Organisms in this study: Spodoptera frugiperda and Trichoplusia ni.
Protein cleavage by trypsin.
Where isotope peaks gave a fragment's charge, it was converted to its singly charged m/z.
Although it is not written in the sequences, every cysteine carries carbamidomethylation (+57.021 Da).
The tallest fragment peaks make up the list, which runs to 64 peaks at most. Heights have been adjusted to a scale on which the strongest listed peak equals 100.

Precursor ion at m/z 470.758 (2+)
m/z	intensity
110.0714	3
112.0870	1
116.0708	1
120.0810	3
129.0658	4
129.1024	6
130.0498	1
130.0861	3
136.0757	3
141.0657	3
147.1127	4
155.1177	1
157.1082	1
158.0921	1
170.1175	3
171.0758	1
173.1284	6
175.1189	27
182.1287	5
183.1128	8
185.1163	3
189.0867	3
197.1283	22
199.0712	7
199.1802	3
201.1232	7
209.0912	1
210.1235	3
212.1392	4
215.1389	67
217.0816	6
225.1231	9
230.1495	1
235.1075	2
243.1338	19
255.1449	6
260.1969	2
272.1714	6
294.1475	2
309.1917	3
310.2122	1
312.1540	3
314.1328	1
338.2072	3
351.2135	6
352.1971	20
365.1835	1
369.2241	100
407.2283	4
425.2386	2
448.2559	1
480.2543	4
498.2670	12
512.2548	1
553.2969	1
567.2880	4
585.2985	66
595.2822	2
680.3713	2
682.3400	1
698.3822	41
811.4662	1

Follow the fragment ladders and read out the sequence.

Precursor at m/z 470.758 and 2+, hence neutral mass 939.501 Da.

Take water plus a proton (19.018) as the start and read the y series from the C-terminus:
y1 175.1189: +156.1011 = R
y2 272.1714: +97.0525 = P
y3 369.2241: +97.0527 = P
y4 498.2670: +129.0429 = E
y5 585.2985: +87.0315 = S
y6 698.3822: +113.0837 = L/I
y7 811.4662: +113.0840 = L/I
Last y ion to MH+: 129.04 = E

The peptide assignment is ELLSEPPR, for which the calculated mass is 939.503 Da. Caveat: nothing in these steps tells L from I.

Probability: 0.99
Peak annotations: imm. R-NH3 = 112.0870; y(1)-H2O+ = 157.1082; y(1)-NH3+ = 158.0921; LS-CO internal = 173.1284; y(1)+ = 175.1189; LS-H2O internal = 183.1128; SE-CO internal = 189.0867; SE-H2O internal = 199.0712; LS internal = 201.1232; a(2)+ = 215.1389; SE internal = 217.0816; b(2)-H2O+ = 225.1231; b(2)+ = 243.1338; y(2)-NH3+ = 255.1449; y(2)+ = 272.1714; SEP internal = 314.1328; b(3)-H2O+ = 338.2072; y(3)-H2O+ = 351.2135; y(3)-NH3+ = 352.1971; y(3)+ = 369.2241; b(4)-H2O+ = 425.2386; y(4)-H2O+ = 480.2543; y(4)+ = 498.2670; y(5)-H2O+ = 567.2880; y(5)+ = 585.2985; y(6)-H2O+ = 680.3713; y(6)+ = 698.3822; y(7)+ = 811.4662